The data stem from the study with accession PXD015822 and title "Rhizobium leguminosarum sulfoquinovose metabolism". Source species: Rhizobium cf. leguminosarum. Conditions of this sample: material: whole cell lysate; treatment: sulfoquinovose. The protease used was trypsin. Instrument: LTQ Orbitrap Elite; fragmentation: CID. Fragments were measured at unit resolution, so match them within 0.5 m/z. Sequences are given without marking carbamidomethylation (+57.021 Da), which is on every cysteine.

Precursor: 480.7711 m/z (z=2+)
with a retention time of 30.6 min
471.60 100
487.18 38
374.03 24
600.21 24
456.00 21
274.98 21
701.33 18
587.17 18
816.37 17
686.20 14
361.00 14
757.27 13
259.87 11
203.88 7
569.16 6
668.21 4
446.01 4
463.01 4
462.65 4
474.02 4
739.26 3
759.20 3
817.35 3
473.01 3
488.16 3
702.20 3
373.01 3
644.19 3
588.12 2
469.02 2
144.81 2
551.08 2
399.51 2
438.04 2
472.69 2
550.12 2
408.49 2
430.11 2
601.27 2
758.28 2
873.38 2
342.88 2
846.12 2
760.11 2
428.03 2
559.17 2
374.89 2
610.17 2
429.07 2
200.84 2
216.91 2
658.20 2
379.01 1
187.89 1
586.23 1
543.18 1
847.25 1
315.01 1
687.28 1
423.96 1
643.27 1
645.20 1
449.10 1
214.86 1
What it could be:
* SGDTLIVAGK	confident, 99%
Modified residues: none
Chemical formula: C41H73N11O15
Calculated monoisotopic mass: 959.5288 Da
Intensity explained: 84%
Ion assignments: 144.81: b2, 203.88: y2, 259.87: b3, 274.98: y3, 361.00: b4, 374.03: y4, 374.89: y4 13C, 456.00: b5-H2O, 471.60: prec-H2O++, 474.02: b5, 487.18: y5, 488.16: y5 13C, 569.16: b6-H2O, 587.17: b6, 588.12: b6 13C, 600.21: y6, 601.27: y6 13C, 668.21: b7-H2O, 686.20: b7, 687.28: b7 13C, 701.33: y7, 702.20: y7 13C, 739.26: b8-H2O, 757.27: b8, 758.28: b8 13C, 816.37: y8, 817.35: y8 13C